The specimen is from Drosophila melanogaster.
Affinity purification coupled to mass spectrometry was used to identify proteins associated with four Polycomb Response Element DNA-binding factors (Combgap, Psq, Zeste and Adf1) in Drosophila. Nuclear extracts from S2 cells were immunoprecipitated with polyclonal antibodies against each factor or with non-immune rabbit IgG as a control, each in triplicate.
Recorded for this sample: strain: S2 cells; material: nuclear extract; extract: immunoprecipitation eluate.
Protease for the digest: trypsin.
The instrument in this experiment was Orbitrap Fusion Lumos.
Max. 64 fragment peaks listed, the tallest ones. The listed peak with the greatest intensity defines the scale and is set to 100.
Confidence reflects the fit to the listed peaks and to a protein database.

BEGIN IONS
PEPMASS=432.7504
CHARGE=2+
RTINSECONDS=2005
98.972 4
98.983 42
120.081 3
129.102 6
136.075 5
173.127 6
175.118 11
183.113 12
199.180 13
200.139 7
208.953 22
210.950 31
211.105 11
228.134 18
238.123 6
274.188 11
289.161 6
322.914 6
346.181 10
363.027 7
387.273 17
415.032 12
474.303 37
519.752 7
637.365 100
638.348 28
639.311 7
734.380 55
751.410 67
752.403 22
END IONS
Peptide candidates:
1. LNYSLVR (firm)
Precursor mass error: -0.3 ppm; Explained intensity: 58%; Cleavages seen: 6 of 6; Source protein: GM14617p (Mccc1, Q9V9T5); Position in protein: 520-526; Stretches of unproven order: none
Labelled peaks:
ion	m/z
y1	175.118
y2	274.188
y3	387.273
y4	474.303
y5	637.365
y6	751.410
b2	228.134
y6-NH3	734.380
b2-NH3	211.105
a2	200.139
Imm-Y	136.075